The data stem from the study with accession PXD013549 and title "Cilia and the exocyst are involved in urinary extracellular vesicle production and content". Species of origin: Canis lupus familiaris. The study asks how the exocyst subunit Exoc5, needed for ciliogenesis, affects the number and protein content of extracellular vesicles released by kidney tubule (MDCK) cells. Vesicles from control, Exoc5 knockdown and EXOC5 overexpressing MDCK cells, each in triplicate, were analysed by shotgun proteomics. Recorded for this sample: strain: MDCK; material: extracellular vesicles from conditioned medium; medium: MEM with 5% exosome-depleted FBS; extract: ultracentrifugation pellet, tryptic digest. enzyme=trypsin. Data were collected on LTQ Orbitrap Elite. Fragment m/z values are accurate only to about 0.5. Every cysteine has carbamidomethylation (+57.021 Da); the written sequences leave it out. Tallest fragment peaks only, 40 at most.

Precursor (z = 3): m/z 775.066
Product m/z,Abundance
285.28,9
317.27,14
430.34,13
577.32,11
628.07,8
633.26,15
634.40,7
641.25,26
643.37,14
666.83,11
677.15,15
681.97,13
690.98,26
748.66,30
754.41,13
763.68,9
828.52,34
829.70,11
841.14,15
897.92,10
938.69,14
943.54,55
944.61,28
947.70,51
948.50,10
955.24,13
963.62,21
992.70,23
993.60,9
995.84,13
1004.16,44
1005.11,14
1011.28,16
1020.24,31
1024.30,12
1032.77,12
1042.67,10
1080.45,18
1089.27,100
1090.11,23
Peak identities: 317.27 [y3 +GLK]; 430.34 [y4 +I]; 643.37 [y6 +NV]; 828.52 [y8 +GQ]; 943.54 [y9 +N(deam)]; 1042.67 [y10 +V]; 666.83 [y12(2+) +CE]; 963.62 [y17(2+)]; 1020.24 [y18(2+) +L]; 285.28 [b3 +NGL]; 641.25 [b11(2+)]; 690.98 [b12(2+) +V]; 748.66 [b13(2+) +N(deam)]; 841.14 [b15(2+) +GQ]; 897.92 [b16(2+) +N]; 947.70 [b17(2+) +V]; 1004.16 [b18(2+) +I]; 1032.77 [b19(2+) +G]; 1089.27 [b20(2+) +L]; 681.97 [b12-H2O(2+)]; 938.69 [b17-H2O(2+)]; 829.70 [y8 13C]; 944.61 [y9 13C]
Proposed sequence: NGLLTEHNICEVN(deam)GQNVIGLK [98%]
Chemical formula: C98H163N29O34S; Calculated mass: 2322.1638 Da; Matched intensity: 72%; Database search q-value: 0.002; Precursor neutral mass: 2322.176 Da